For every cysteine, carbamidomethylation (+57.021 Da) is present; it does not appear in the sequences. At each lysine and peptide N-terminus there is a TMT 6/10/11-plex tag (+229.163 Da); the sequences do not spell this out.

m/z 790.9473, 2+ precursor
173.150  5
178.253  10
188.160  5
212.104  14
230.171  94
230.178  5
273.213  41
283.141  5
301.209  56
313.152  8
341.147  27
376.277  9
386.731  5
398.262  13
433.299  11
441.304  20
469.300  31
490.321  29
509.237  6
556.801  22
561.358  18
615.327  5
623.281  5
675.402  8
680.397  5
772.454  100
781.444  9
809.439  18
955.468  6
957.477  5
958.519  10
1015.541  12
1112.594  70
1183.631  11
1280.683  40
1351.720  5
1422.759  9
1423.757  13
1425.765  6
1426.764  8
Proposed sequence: APAPGGEPNAGGK
Chance of being right: 99%
Mods: only the fixed ones
Molecular formula: C63[13C]8H115N17[15N]2O21
Precursor mass error: +4.8 ppm
Backbone bonds with an ion: 12 of 12
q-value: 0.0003
Precursor neutral mass: 1579.880 Da
Fragment ions: 376.277 (y1) | 433.299 (y2) | 490.321 (y3) | 561.358 (y4) | 675.402 (y5) | 772.454 (y6) | 386.731 (y6++) | 958.519 (y8) | 1015.541 (y9) | 1112.594 (y10) | 556.801 (y10++) | 1183.631 (y11) | 1280.683 (y12) | 301.209 (b1) | 398.262 (b2) | 469.300 (b3) | 680.397 (b6) | 809.439 (b7) | 273.213 (a1) | 441.304 (a3) | 781.444 (a7) | 212.104 (int PN) | 283.141 (int PNA) | 341.147 (int EPN) | 509.237 (int PAPGGE) | 230.171 (cleaved tag)

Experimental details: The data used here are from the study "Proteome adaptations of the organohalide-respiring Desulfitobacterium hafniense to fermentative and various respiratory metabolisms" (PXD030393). The analysed material came from Desulfitobacterium hafniense DCB-2. The sample: strain: DCB-2; material: cells; extract: OFF-Gel peptide fraction; fraction: 05. Proteins were subjected to digestion with trypsin. Setup: Orbitrap Fusion Lumos, HCD.